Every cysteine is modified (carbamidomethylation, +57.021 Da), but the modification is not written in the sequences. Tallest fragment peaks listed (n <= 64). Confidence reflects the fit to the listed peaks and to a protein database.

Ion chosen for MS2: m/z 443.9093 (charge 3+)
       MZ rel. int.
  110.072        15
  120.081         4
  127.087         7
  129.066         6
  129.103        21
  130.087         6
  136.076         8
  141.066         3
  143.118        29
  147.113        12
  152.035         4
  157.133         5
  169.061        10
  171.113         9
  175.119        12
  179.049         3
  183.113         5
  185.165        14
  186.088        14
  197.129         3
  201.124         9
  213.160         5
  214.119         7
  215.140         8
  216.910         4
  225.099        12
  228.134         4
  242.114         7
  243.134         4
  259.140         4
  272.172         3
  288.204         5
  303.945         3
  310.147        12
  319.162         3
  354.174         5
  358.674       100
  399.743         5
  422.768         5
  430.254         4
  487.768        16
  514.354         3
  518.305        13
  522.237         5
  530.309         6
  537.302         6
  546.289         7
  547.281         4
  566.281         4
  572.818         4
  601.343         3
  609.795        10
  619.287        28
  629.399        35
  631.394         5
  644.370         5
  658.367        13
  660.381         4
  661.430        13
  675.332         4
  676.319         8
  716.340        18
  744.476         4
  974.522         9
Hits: {"GQAVN(deam)DLITNRK": "99%"}
Calculated mass: 1328.7048 Da
Error: +0.9 ppm
Explained intensity: 20%
Cleavages seen: 8 of 11
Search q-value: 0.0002
From protein: Carboxylesterase 1F (Ces1f, Q91WU0)
Protein positions: 94-105
Species: Mus musculus
Observed mass: 1328.706 Da
Residues whose order the peaks leave open: G1-Q2, T9-R11
Fragment matches:
| m/z | ion |
|---|---|
| 129.103 | y1-H2O |
| 487.768 | y8++ |
| 186.088 | b2 |
| 518.305 | y4 |
| 147.113 | y1 |
| 169.061 | b2-NH3 |
| 974.522 | y8 |
| 130.087 | y1-NH3 |
| 537.302 | y9++ |
| 631.394 | y5 |
| 744.476 | y6 |
| 430.254 | y7++ |
| 572.818 | y10++ |

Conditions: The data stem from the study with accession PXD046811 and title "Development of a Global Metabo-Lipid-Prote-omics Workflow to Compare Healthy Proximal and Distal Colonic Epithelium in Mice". Species of origin: Mus musculus. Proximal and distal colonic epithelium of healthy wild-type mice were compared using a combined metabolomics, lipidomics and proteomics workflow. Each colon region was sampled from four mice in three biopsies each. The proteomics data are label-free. The sample: genotype: wild type; health: healthy. Cleavage enzyme: trypsin. For these measurements the instrument was Q Exactive HF-X and fragmentation was done by HCD.